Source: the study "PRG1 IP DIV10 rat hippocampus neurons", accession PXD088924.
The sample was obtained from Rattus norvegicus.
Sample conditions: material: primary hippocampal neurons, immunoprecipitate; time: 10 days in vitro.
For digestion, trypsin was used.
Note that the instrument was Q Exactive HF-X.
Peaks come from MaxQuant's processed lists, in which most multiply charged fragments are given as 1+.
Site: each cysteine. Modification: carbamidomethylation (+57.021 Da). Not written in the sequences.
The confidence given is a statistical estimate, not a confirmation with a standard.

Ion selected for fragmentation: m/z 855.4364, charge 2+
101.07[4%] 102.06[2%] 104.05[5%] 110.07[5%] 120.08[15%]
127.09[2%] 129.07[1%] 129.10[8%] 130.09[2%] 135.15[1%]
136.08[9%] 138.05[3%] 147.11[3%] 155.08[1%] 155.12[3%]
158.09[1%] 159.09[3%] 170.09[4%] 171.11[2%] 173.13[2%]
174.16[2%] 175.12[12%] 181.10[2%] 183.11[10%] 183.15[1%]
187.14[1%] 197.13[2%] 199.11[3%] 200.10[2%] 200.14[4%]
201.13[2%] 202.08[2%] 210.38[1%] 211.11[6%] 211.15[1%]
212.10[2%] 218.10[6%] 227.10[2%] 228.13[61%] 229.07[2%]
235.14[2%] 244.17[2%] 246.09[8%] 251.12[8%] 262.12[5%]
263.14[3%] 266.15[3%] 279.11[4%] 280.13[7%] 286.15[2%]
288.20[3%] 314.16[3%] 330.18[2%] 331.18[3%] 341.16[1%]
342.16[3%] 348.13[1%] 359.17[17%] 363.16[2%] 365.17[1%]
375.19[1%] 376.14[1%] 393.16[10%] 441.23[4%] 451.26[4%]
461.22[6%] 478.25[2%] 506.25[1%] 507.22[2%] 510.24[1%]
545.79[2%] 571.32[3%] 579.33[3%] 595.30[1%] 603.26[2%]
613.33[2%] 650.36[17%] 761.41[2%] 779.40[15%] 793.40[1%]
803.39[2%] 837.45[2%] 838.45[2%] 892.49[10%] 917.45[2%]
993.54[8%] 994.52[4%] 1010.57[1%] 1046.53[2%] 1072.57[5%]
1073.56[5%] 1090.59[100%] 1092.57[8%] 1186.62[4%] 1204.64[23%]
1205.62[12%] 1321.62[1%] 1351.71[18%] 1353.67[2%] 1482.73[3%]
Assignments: [(175.12, "y1 +R"), (288.20, "y2 +I"), (451.26, "y3 +Y"), (579.33, "y4 +Q"), (650.36, "y5 +A"), (779.40, "y6 +E"), (892.49, "y7 +L"), (993.54, "y8 +T"), (1090.59, "y9 +P"), (1204.64, "y10 +N"), (1351.71, "y11 +F"), (1482.73, "y12 +M"), (228.13, "b2 +IN"), (359.17, "b3 +M"), (506.25, "b4 +F"), (158.09, "y1-NH3"), (761.41, "y6-H2O"), (1072.57, "y9-H2O"), (1073.56, "y9-NH3"), (1186.62, "y10-H2O"), (211.11, "b2-NH3"), (341.16, "b3-H2O"), (603.26, "b5-NH3"), (200.14, "a2"), (331.18, "a3"), (478.25, "a4"), (171.11, "int. PT-CO"), (181.10, "int. PT-H2O"), (199.11, "int. PT"), (200.10, "int. AQ"), (212.10, "int. NP"), (218.10, "int. NM-CO"), (246.09, "int. NM"), (251.12, "int. MF-CO"), (262.12, "int. FN"), (279.11, "int. MF"), (363.16, "int. AQY"), (393.16, "int. NMF"), (101.07, "imm. Q"), (102.06, "imm. E"), (104.05, "imm. M"), (120.08, "imm. F"), (136.08, "imm. Y")]
Peptide candidates:
1. INMFNPTLEAQYIR (confidence 99%)
Modifications: none; Molecular formula: C77H120N20O22S; Calculated monoisotopic mass: 1708.8607 Da; Precursor error: -1.4 ppm; Intensity explained: 73%; Bond coverage: 12 of 13; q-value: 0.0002; Observed mass: 1708.858 Da; Order not shown by the fragments: I1-N2